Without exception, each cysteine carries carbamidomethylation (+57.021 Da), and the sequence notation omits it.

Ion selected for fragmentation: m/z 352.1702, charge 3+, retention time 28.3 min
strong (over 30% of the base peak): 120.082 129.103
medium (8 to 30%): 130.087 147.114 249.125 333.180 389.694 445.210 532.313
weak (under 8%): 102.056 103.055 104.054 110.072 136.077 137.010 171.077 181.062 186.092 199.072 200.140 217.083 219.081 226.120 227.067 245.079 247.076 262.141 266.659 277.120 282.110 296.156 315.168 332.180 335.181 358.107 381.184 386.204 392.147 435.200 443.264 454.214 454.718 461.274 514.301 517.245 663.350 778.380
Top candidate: FEDMAKADK
Certainty: near certain, 99%
Also possible: n/a
Modifications: none
Elemental formula: C45H71N11O16S
Calculated monoisotopic mass: 1053.4801 Da
Error: +8.2 ppm
Explained intensity: 87%
What each peak is:
mz,ion
102.056,imm(E)
104.054,imm(M)
120.082,imm(F)
129.103,y1-18
130.087,y1-17
147.114,y1
200.140,AK internal
217.083,ED-28 internal
219.081,DM-28 internal
227.067,ED-18 internal
245.079,ED internal
247.076,DM internal
249.125,a2
262.141,y2
266.659,y5(2+)
277.120,b2
315.168,y3-18
332.180,y6(2+)
333.180,y3
381.184,y7-17(2+)
386.204,AKAD internal
389.694,y7(2+)
392.147,b3
443.264,y4-18
445.210,y8-18(2+)
454.214,y8(2+)
454.718,y8(2+) isotope
461.274,y4
514.301,y5-18
532.313,y5
663.350,y6
778.380,y7

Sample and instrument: The analysed material came from Homo sapiens. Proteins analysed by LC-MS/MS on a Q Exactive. Experimental condition: method: Q Exactive, LC-MS/MS. Cleaved with trypsin. Fragmented by HCD.